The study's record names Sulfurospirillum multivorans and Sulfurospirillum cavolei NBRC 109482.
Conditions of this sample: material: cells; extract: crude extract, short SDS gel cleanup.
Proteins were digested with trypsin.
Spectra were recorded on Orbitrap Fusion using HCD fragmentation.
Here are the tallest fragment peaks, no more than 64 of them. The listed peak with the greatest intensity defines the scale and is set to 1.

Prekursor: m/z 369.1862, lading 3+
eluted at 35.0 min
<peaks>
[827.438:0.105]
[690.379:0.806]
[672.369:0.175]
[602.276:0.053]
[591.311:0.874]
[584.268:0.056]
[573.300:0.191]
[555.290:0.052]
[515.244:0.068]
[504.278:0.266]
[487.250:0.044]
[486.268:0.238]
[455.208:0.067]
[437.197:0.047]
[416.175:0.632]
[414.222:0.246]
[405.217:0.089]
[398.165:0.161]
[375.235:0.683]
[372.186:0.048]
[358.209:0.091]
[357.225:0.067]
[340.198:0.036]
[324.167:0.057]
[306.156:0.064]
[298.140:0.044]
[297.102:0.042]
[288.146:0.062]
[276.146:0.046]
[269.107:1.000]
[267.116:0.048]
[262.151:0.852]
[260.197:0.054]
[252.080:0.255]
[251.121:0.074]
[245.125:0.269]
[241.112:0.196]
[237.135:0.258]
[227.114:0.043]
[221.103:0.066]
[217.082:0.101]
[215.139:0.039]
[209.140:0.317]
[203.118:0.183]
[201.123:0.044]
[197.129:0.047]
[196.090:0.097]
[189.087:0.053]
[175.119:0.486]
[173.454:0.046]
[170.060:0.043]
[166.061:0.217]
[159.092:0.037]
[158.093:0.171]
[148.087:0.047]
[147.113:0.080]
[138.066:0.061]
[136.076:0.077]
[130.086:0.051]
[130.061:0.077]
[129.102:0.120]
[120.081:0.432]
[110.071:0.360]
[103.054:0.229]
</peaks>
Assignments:
| m/z | ion |
|---|---|
| 175.119 | y1 |
| 262.151 | y2 |
| 375.235 | y3 |
| 504.278 | y4 |
| 591.311 | y5 |
| 690.379 | y6 |
| 827.438 | y7 |
| 414.222 | y7 2+ |
| 416.175 | b3 |
| 515.244 | b4 |
| 602.276 | b5 |
| 158.093 | y1-NH3 |
| 245.125 | y2-NH3 |
| 357.225 | y3-H2O |
| 358.209 | y3-NH3 |
| 486.268 | y4-H2O |
| 487.250 | y4-NH3 |
| 573.300 | y5-H2O |
| 672.369 | y6-H2O |
| 405.217 | y7-H2O 2+ |
| 398.165 | b3-H2O |
| 584.268 | b5-H2O |
| 251.121 | a2 |
| 189.087 | int. SE-CO |
| 201.123 | int. LS |
| 209.140 | int. HV-CO |
| 217.082 | int. SE |
| 237.135 | int. HV |
| 241.112 | int. MH-CO |
| 269.107 | int. MH |
| 306.156 | int. HVS-H2O |
| 324.167 | int. HVS |
| 455.208 | int. MHVS |
| 110.071 | imm. H |
| 120.081 | imm. F |
Best hit: FMHVSELSR [secure, 99%]
PTMs: none
Formula: C48H76N14O14S
Precursor error: -1.7 ppm
Matched intensity: 81%
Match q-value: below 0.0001
Protein: UDP-N-acetylglucosamine 1-carboxyvinyltransferase (murA, A0AA86ANM3)
Residues: 335-343
Organism: Sulfurospirillum multivorans